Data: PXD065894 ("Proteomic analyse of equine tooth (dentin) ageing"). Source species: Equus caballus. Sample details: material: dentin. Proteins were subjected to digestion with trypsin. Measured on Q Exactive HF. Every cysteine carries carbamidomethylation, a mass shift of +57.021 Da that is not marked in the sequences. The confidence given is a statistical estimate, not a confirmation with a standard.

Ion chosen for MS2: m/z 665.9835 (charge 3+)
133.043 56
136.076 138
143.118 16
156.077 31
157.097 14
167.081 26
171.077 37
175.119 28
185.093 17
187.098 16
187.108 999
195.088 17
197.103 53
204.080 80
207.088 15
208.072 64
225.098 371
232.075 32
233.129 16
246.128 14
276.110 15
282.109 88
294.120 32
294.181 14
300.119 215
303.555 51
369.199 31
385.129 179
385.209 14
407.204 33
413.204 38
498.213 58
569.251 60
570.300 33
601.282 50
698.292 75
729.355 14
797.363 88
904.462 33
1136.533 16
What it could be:
* SHCIAEVKEDDLPSDLPA | probable, 90%
Chemical formula: C84H134N22O32S | Precursor error: +1.6 ppm | Intensity explained: 74% | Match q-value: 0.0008 | Observed mass: 1994.929 Da | Order not fixed by the main ion series: S1-H2, K8-L16, P17-A18
Ions assigned:
133.043 56 immonium C(cam)
136.076 138 none
143.118 16 none
156.077 31 none
157.097 14 PS-CO internal
167.081 26 PS-H2O internal
171.077 37 none
175.119 28 none
185.093 17 PS internal
187.098 16 none
187.108 999 y_2
195.088 17 none
197.103 53 a_2
204.080 80 none
207.088 15 b_2-H2O
208.072 64 none
225.098 371 b_2
232.075 32 none
233.129 16 none
246.128 14 none
276.110 15 none
282.109 88 PSD-H2O internal
294.120 32 none
294.181 14 none
300.119 215 PSD internal
303.555 51 none
369.199 31 none
385.129 179 b_3
385.209 14 none
407.204 33 none
413.204 38 DLPS internal
498.213 58 b_4
569.251 60 b_5
570.300 33 none
601.282 50 none
698.292 75 b_6
729.355 14 none
797.363 88 b_7
904.462 33 none
1136.533 16 none